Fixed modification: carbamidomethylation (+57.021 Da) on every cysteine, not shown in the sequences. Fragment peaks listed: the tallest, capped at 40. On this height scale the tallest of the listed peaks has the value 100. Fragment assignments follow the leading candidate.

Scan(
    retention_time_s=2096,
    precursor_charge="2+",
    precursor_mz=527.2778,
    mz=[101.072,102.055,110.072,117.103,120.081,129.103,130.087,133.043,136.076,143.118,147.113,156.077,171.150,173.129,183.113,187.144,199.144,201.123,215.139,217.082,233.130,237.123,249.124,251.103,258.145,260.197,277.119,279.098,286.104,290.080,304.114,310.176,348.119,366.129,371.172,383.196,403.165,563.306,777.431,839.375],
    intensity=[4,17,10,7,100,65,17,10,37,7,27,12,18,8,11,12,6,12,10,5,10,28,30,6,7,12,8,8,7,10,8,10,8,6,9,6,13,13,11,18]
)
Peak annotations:
147.11 → y1 +K
260.20 → y2 +I
563.31 → y5 +SSE
777.43 → y7 +TI
277.12 → b2 +FE
129.10 → y1-H2O
130.09 → y1-NH3
249.12 → a2
286.10 → internal SSE-H2O
304.11 → internal SSE
102.06 → imm. E
120.08 → imm. F
Leading candidate: FETISSEIK, very high
Molecular formula: C47H76N10O17
Error: +1.9 ppm
Matched intensity: 51%
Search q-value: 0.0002
Observed mass: 1052.541 Da
Stretches of unproven order: F1-E2, T3-I4, S5-E7

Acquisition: The sample: organism: Treponema pedis; material: cell pellet. The digestion used trypsin. MS/MS acquired on Q Exactive.